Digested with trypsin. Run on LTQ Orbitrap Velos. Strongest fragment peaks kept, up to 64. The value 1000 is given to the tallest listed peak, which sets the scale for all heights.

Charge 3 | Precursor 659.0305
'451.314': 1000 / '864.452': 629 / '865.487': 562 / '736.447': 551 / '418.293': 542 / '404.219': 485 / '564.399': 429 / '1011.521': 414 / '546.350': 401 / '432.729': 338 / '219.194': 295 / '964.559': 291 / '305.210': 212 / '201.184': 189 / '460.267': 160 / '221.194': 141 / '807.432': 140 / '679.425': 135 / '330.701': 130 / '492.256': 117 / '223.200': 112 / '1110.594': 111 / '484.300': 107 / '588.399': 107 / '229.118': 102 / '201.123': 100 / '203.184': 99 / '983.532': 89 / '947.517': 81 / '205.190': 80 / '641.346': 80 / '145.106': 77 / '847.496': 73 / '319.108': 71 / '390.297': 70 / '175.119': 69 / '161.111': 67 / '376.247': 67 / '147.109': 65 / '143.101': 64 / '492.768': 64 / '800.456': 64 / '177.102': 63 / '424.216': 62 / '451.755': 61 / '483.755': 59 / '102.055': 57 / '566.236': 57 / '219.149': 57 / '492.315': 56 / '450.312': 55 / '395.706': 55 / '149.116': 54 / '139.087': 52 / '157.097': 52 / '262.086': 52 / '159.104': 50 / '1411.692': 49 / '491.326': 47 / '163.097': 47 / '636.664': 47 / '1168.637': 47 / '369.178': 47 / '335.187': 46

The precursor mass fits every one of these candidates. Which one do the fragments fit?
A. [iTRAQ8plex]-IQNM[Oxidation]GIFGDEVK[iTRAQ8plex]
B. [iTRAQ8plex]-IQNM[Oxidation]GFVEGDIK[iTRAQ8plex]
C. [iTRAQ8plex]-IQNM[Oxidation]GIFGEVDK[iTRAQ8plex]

Option: B; peptide: [iTRAQ8plex]-IQNM[Oxidation]GFVEGDIK[iTRAQ8plex].

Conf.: 99%
Peak assignments: 102.055 is Imm-E, 201.123 is internal VE-CO, 229.118 is internal VE, 262.086 is internal NM[Oxidation], 305.210 is intact tag, 319.108 is internal NM[Oxidation]G, 390.297 is a1, 418.293 is b1, 451.314 is y1, 546.350 is b2, 564.399 is y2, 679.425 is y3, 736.447 is y4, 800.456 is b5-CH4SO, 807.432 is b4, 864.452 is b5, 865.487 is y5, 947.517 is y6-NH3, 964.559 is y6, 1011.521 is b6, 1110.594 is b7, 1168.637 is y8, 1411.692 is b10